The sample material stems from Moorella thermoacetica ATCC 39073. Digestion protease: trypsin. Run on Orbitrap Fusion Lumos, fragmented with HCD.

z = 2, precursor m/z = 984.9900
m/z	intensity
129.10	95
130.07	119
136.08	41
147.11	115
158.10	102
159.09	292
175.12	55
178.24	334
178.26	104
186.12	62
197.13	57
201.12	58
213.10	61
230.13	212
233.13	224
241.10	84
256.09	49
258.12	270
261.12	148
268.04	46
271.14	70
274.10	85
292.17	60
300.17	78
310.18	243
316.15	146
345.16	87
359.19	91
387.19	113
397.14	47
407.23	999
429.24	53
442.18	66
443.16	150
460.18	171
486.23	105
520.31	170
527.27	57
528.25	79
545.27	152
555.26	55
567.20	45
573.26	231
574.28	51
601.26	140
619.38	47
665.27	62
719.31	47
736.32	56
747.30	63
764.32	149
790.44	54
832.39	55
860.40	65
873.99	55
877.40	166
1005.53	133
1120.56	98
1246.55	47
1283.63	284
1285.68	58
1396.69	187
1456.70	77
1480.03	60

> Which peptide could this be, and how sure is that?
WASDIIYDSQGNVIPYK (0.99)

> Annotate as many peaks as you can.
407.23: y3
159.09: imm. W
1283.63: y11
258.12: b2
310.18: y2
573.26: b5
233.13: int(PY-CO)
230.13: a2
1396.69: y12
460.18: b4
520.31: y4
545.27: a5
261.12: int(PY)
316.15: int(SDI)
1005.53: y9
147.11: y1
387.19: int(ASDI)
1120.56: y10
129.10: y1-H2O
345.16: b3
274.10: int(ASD)
271.14: int(GNV)
442.18: b4-H2O
292.17: y2-H2O
555.26: b5-H2O
790.44: y7
429.24: int(SDII)
256.09: int(ASD-H2O)
619.38: y5
136.08: imm. Y

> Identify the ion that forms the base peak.
That peak, m/z 407.23, is y3: the last 3 residues (PYK), charge 1+.

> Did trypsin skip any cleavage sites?
None.